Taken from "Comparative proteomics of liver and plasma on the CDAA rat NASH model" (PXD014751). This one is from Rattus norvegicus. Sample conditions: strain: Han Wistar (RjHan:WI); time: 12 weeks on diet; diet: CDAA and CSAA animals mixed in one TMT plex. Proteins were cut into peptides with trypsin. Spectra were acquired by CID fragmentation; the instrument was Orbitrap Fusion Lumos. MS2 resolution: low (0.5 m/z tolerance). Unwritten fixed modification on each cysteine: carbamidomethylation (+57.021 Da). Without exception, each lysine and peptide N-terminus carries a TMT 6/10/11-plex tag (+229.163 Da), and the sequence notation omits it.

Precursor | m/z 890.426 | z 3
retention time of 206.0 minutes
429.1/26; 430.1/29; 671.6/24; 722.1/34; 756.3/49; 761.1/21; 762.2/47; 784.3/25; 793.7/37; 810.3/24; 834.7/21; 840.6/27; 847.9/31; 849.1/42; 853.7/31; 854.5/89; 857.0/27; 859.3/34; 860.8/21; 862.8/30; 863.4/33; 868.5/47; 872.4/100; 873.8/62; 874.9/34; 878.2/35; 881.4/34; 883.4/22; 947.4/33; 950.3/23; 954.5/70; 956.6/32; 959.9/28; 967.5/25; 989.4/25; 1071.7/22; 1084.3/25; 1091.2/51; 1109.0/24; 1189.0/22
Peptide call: TAFLAEDFNAEEINLDCTNPR (0.60)
Fragment assignments:
429.1/26 (?); 430.1/29 (?); 671.6/24 (?); 722.1/34 (?); 756.3/49 (?); 761.1/21 (?); 762.2/47 (y6); 784.3/25 (b12^2); 793.7/37 (?); 810.3/24 (?); 834.7/21 (?); 840.6/27 (?); 847.9/31 (?); 849.1/42 (?); 853.7/31 (?); 854.5/89 (?); 857.0/27 (?); 859.3/34 (?); 860.8/21 (?); 862.8/30 (?); 863.4/33 (?); 868.5/47 (?); 872.4/100 (?); 873.8/62 (?); 874.9/34 (?); 878.2/35 (?); 881.4/34 (?); 883.4/22 (?); 947.4/33 (?); 950.3/23 (?); 954.5/70 (b15^2); 956.6/32 (?); 959.9/28 (y16-H2O^2); 967.5/25 (?); 989.4/25 (y8); 1071.7/22 (?); 1084.3/25 (?); 1091.2/51 (?); 1109.0/24 (?); 1189.0/22 (?)